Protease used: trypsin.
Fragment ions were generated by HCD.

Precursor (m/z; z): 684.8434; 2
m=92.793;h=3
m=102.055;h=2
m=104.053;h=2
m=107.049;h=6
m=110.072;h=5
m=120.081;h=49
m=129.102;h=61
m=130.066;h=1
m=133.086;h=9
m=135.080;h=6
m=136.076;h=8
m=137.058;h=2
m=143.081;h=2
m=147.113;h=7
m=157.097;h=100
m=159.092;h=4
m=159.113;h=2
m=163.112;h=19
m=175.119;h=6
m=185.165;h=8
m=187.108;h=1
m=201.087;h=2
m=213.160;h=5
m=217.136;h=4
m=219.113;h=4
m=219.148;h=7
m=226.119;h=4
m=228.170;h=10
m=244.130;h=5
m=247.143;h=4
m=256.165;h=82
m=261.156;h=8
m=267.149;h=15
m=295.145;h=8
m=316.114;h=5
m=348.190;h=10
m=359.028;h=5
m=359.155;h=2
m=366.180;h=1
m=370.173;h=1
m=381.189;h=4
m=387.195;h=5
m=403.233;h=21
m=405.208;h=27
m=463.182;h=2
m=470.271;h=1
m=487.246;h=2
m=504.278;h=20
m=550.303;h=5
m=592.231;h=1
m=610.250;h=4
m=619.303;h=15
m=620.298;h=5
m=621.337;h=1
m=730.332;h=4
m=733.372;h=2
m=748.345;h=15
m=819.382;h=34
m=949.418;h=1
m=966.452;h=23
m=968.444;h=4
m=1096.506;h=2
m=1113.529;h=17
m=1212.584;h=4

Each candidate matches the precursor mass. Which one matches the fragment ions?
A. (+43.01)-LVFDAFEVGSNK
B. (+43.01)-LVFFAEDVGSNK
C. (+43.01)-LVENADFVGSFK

(+43.01)-LVFFAEDVGSNK, choice B.

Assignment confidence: very strong
Assigned peaks: 157.097: b1, 256.165: b2, 129.102: a1, 120.081: imm. F, 819.382: y8, 405.208: y4, 966.452: y9, 403.233: b3, 504.278: y5, 1113.529: y10, 748.345: y7, 267.149: internal FF-CO, 619.303: y6, 228.170: a2, 348.190: y3, 295.145: internal FF, 261.156: y2, 219.148: internal VF-CO, 147.113: y1, 387.195: y4-H2O, 316.114: internal AED, 244.130: y2-NH3, 550.303: b4, 247.143: internal VF, 219.113: internal FA, 1212.584: y11, 730.332: y7-H2O, 102.055: imm. E, 487.246: y5-NH3, 359.155: internal DVGS, 463.182: internal FAED, 201.087: internal AE, 949.418: y9-NH3, 621.337: b5, 366.180: internal FFA